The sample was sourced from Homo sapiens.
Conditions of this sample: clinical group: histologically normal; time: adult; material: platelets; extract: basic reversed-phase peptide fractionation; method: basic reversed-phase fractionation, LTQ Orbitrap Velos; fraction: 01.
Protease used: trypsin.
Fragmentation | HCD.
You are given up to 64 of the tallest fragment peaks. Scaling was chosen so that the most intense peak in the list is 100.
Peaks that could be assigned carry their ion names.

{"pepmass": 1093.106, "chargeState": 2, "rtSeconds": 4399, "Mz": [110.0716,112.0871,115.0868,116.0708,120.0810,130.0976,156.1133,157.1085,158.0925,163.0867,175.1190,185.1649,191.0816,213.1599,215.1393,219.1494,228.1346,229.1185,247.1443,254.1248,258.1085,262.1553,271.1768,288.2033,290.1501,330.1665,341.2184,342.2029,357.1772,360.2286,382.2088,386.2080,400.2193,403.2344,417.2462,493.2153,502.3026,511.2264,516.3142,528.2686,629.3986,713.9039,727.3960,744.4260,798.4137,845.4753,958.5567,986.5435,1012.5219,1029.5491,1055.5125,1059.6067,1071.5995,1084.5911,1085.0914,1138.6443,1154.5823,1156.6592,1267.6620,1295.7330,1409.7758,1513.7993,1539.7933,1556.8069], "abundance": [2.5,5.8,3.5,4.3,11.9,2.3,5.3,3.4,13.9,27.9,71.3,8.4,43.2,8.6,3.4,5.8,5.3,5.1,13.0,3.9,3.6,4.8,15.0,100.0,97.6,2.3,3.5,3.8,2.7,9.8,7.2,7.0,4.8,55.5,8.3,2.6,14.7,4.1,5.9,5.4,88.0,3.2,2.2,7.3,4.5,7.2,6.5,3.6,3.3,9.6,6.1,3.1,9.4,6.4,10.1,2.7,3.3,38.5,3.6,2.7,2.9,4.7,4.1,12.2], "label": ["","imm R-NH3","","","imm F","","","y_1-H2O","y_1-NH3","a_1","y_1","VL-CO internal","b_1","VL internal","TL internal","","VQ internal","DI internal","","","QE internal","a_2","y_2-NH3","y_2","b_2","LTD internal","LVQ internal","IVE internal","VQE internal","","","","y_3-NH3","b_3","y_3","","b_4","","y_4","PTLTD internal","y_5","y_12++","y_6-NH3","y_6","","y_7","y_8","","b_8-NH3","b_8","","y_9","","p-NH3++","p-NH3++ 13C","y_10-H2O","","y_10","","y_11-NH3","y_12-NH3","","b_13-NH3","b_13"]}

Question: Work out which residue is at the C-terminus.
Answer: R, that is, arginine.

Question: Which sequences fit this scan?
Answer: [+43.0058]-FVLVQENRPTLTDIVELR, 0.99

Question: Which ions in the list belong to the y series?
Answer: y1, y2, y3, y4, y5, y6, y7, y8, y9, y10 and y12.